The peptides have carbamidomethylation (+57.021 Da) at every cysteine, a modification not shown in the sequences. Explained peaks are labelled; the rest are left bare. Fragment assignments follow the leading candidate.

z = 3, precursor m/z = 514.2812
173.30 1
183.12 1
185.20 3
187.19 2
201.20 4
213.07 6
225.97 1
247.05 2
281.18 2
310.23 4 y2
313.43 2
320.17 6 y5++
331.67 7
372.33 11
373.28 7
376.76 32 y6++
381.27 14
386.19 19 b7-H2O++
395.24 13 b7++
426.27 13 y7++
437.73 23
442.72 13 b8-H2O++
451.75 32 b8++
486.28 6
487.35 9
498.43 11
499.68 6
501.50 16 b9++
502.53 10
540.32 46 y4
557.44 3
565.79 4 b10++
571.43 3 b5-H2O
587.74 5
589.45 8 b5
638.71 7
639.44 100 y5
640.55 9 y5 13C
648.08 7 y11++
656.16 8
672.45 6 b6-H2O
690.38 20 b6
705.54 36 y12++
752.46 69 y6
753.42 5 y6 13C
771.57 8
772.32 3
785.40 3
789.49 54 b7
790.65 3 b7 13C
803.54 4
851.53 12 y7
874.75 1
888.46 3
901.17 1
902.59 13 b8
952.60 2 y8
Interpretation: MDKTITVLVETYK, near certain
Molecular formula: C69H117N15O22S | Monoisotopic mass: 1539.8218 Da | Error: -0.0 ppm | Share of listed intensity explained: 76% | Protein: Small ribosomal subunit protein uS17 (rpsQ, A6QJ83) | Position in protein: 19-31 | Protein's organism: Staphylococcus aureus

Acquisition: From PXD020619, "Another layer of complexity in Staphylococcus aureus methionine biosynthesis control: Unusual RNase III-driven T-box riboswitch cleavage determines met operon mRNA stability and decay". The sample was prepared from Staphylococcus aureus subsp. aureus str. Newman. Experimental condition: strain: Newman; material: cells; medium: chemically defined medium without methionine; treatment: methionine addition after methionine deprivation; dose: 10 mM methionine. Enzyme: trypsin. Fragment m/z values are accurate only to about 0.5.